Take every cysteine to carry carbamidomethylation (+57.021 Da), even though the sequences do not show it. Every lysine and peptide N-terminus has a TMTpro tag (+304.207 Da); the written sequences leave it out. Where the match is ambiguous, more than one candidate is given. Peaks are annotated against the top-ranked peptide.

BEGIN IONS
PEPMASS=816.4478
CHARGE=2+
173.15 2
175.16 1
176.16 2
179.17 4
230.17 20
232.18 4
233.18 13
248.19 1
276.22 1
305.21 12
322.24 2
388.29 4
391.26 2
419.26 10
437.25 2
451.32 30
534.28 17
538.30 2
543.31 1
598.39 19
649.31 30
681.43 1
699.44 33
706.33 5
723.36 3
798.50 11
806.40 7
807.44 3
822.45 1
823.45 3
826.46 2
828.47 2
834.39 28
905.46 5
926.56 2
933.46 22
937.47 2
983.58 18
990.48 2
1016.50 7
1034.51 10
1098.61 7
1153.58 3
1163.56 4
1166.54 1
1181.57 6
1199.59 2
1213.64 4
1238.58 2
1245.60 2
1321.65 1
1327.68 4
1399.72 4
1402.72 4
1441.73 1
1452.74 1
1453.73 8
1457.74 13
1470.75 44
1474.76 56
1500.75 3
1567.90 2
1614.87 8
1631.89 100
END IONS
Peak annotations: 451.32 (y1 +K) | 598.39 (y2 +F) | 699.44 (y3 +T) | 798.50 (y4 +V) | 926.56 (y5 +Q) | 983.58 (y6 +G) | 1098.61 (y7 +D) | 1213.64 (y8 +D) | 419.26 (b1 +N) | 534.28 (b2 +D) | 649.31 (b3 +D) | 706.33 (b4 +G) | 834.39 (b5 +Q) | 933.46 (b6 +V) | 1034.51 (b7 +T) | 1181.57 (b8 +F) | 681.43 (y3-H2O) | 1016.50 (b7-H2O) | 1163.56 (b8-H2O) | 391.26 (a1) | 806.40 (a5) | 905.46 (a6) | 1153.58 (a8) | 807.44 (p-H2O(2+)) | 1631.89 (p) | 305.21 (intact tag)
Assignment: NDDGQVTFK 0.99
Modified residues: only the fixed ones
Theoretical neutral mass: 1630.8812 Da
Precursor error: -0.1 ppm
Bond coverage: 8 of 8
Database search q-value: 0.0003
Organism: Python bivittatus
Precursor neutral mass: 1630.881 Da

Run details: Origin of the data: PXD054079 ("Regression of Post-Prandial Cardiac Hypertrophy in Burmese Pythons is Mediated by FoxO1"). Sample species: Python bivittatus. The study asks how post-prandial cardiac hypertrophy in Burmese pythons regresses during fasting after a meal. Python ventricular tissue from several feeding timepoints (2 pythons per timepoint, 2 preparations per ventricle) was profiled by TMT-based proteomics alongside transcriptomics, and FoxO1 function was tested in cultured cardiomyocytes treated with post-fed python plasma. Sample conditions: material: heart ventricle tissue; mixed: pooled feeding timepoints (TMT multiplex). Peptides were generated by digestion with trypsin. Run on Q Exactive HF-X. Note that fragments of known charge are reported as if singly charged.